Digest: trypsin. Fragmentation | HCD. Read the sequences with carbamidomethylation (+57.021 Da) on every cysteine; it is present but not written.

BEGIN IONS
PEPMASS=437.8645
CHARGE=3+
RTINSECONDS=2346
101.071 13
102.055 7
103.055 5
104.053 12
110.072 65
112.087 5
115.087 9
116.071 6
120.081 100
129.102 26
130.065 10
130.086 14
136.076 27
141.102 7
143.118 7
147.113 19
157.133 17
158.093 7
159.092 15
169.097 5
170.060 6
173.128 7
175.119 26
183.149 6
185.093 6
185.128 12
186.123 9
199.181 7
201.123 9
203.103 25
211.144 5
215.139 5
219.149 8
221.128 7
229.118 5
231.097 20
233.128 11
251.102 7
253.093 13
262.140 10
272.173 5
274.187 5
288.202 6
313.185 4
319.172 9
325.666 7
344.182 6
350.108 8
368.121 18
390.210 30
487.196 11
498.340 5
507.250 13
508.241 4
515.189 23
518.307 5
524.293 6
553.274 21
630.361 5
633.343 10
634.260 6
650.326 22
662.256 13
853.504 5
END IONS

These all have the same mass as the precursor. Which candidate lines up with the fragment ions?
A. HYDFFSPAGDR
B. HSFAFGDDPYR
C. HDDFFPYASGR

(C)
Count the b and y ions that match: 1 for A, 1 for B and 10 for C.

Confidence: 0.99
Annotation:
  110.072 Imm-H
  112.087 Imm-R-NH3
  120.081 Imm-F
  136.076 Imm-Y
  158.093 y1-NH3
  175.119 y1
  253.093 b2
  319.172 y3
  325.666 y6²⁺
  350.108 b3-H2O
  368.121 b3
  390.210 y4
  487.196 a4
  515.189 b4
  553.274 y5
  634.260 a5
  650.326 y6
  662.256 b5